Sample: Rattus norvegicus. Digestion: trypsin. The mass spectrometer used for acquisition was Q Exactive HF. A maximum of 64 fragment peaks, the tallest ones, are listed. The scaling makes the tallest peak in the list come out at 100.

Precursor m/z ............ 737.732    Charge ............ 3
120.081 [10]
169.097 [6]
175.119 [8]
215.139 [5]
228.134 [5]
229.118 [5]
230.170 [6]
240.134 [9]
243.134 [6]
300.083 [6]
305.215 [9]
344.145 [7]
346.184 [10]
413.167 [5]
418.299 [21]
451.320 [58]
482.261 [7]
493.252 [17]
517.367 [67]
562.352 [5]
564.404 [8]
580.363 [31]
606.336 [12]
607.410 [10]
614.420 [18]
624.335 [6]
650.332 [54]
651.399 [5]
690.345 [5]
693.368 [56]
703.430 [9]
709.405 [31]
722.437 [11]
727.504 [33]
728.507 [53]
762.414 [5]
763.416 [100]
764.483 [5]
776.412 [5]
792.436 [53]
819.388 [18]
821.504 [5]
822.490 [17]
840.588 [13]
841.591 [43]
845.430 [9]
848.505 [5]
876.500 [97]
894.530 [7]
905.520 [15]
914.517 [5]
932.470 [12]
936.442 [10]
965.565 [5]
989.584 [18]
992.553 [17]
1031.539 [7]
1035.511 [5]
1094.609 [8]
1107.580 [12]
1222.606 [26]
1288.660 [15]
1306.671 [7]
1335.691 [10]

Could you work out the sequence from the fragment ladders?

In neutral form, the 3+ precursor at m/z 737.732 has a mass of 2210.174 Da.

y series read C-terminus first; origin at water plus a proton (19.018):
y1 175.119: +156.101 = R
y3 346.184: +171.065 = possibly G + N
y4 493.252: +147.068 = F
y5 606.336: +113.084 = L/I
y6 693.368: +87.032 = S
y7 792.436: +99.068 = V
y8 905.520: +113.084 = L/I
y9 992.553: +87.033 = S
y10 1107.580: +115.027 = D
y11 1222.606: +115.026 = D
y12 1335.691: +113.085 = L/I
Whole peptide (MH+) minus the last y ion: 875.49 = a gap of unknown composition

b ions in order from the N-terminus, measured from a proton (1.007):
b 650.332: +649.325 = a gap of unknown composition
b 763.416: +113.084 = L/I
b 876.500: +113.084 = L/I
b 989.584: +113.084 = L/I
b 1306.671: +317.087 = a gap of unknown composition

Partial sequence: [gap 649.325]LLLDDSLVSLF[gap 171.065]R. I and L are not distinguished.

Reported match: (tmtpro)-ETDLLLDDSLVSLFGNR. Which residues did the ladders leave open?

Gap 649.325 -> (tmtpro)-ETD (649.324)
Gap 171.065 -> GN (171.064)
Whole peptide: calculated 2210.176 Da, measured 2210.174.

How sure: very high
Explained peaks:
- immonium F, 120.081
- y1, 175.119
- int. DL, 229.118
- intact tag, 305.215
- int. LDD, 344.145
- y3, 346.184
- y4, 493.252
- y5, 606.336
- b3, 650.332
- y6, 693.368
- b4, 763.416
- y7, 792.436
- a5, 848.505
- b5, 876.500
- y8, 905.520
- b6, 989.584
- y9, 992.553
- y10, 1107.580
- y11, 1222.606
- b9-H2O, 1288.660
- b9, 1306.671
- y12, 1335.691